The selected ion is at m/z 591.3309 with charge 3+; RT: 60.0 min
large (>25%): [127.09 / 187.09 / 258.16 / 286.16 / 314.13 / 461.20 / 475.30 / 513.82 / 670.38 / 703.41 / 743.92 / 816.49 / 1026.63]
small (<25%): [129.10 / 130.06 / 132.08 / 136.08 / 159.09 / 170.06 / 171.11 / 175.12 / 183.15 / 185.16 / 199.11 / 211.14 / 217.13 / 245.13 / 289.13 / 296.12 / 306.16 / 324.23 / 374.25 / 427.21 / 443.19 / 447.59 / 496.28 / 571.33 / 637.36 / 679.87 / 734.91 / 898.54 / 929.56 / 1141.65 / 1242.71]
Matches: {"VWFPTDPILLDTARK": "98%"}
Monoisotopic mass: 1770.9669 Da
Mass error: +2.3 ppm
Cleavages seen: 10 of 14
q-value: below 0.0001
Protein: Nucleoside phosphorylase (CCNA_02349, A0A0H3C8U9)
Protein positions: 172-186
Residues whose order the peaks leave open: V1-W2, L10-D11, A13-K15
Labelled peaks: 129.10 y1-H2O, 159.09 immonium W, 171.11 int. PT-CO, 183.15 int. PI-CO, 199.11 int. PT, 211.14 int. PI, 217.13 int. FP-CO, 245.13 int. FP, 258.16 a2, 286.16 b2, 296.12 int. PTD-H2O, 314.13 int. PTD, 324.23 int. PIL, 374.25 y3, 461.20 int. FPTD, 475.30 y4, 496.28 y13³⁺, 513.82 y9²⁺, 571.33 y10²⁺, 637.36 int. PTDPIL, 670.38 y12²⁺, 703.41 y6, 734.91 y13-H2O²⁺, 743.92 y13²⁺, 816.49 y7, 929.56 y8, 1026.63 y9, 1141.65 y10, 1242.71 y11

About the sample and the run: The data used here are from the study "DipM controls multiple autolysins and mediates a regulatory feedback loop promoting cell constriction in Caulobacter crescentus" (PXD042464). Taxon: Caulobacter vibrioides. Formaldehyde-crosslinked cells grown in M2G with xylose were lysed (French press, Triton X-100), anti-FLAG magnetic bead pull-down, on-bead trypsin digestion, C18 cleanup, LC-MS/MS on Q Exactive Plus. Experimental condition: strain: NA1000 derivative; material: cells; extract: anti-FLAG co-immunoprecipitation after formaldehyde crosslinking. enzyme=trypsin. Mass spectrometer: Q Exactive Plus. Fragmentation method: HCD.